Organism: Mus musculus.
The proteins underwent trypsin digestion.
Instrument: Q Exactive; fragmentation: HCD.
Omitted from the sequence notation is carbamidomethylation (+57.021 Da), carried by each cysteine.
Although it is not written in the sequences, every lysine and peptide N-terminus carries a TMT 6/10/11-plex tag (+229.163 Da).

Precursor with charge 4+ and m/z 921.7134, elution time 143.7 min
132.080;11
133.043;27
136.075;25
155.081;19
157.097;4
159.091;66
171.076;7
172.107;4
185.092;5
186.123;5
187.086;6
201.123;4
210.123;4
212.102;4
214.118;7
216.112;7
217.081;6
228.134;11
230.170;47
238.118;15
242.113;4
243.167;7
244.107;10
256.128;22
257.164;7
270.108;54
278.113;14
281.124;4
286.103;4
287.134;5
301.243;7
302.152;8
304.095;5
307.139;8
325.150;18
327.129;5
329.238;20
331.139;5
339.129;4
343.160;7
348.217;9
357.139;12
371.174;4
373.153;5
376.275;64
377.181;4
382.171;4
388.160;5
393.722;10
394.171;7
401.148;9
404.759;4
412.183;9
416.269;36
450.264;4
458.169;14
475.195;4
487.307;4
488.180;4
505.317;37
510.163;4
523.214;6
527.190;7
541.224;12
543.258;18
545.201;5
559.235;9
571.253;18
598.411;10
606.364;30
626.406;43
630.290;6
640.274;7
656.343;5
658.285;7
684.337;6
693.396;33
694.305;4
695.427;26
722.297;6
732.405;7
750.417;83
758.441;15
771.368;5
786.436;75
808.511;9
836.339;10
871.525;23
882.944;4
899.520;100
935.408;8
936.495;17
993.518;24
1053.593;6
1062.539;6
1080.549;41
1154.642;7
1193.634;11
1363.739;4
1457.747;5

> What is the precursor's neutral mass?
3682.824 Da, the result of (m/z minus 1.00728) times 4.

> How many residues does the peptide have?
It has 31 residues.

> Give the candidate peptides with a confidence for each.
#1 VSPICLPGTSSEYNVSPGDMGLISGWGSTEK, confident

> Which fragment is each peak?
- 133.043: immonium C(cam)
- 136.075: immonium Y
- 155.081: int. PG
- 157.097: int. SP-CO
- 159.091: immonium W
- 185.092: int. SP
- 186.123: int. NV-CO
- 201.123: int. IS
- 214.118: int. NV
- 216.112: int. GW-CO
- 217.081: int. SE
- 230.170: intact tag
- 238.118: int. PGT-H2O
- 242.113: int. SPG
- 244.107: int. GW
- 256.128: int. PGT
- 270.108: int. PGD
- 278.113: int. YN
- 301.243: a1+
- 302.152: int. MGL
- 304.095: int. GDM
- 329.238: b1+
- 331.139: int. SGW
- 343.160: int. PGTS
- 357.139: int. SPGD
- 371.174: int. PIC
- 376.275: y1+
- 377.181: int. YNV
- 388.160: int. SGWG
- 401.148: int. PGDM
- 416.269: b2+
- 458.169: int. PGDMG
- 487.307: y2-H2O+
- 505.317: y2+
- 559.235: int. PGTSSE
- 571.253: int. PGDMGL
- 598.411: a4+
- 606.364: y3+
- 626.406: b4+
- 693.396: y4+
- 732.405: y5-H2O+
- 750.417: y5+
- 758.441: a5+
- 786.436: b5+
- 871.525: a6+
- 899.520: b6+
- 936.495: y6+
- 993.518: y7+
- 1053.593: b8+
- 1062.539: y8-H2O+
- 1080.549: y8+
- 1154.642: b9+
- 1193.634: y9+
- 1363.739: y11+
- 1457.747: b12+

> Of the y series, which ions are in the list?
y1, y2, y3, y4, y5, y6, y7, y8, y9 and y11.

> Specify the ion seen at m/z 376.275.
m/z 376.275 represents y1+, namely the last residue (K), charge 1+.

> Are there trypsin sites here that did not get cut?
The peptide contains none.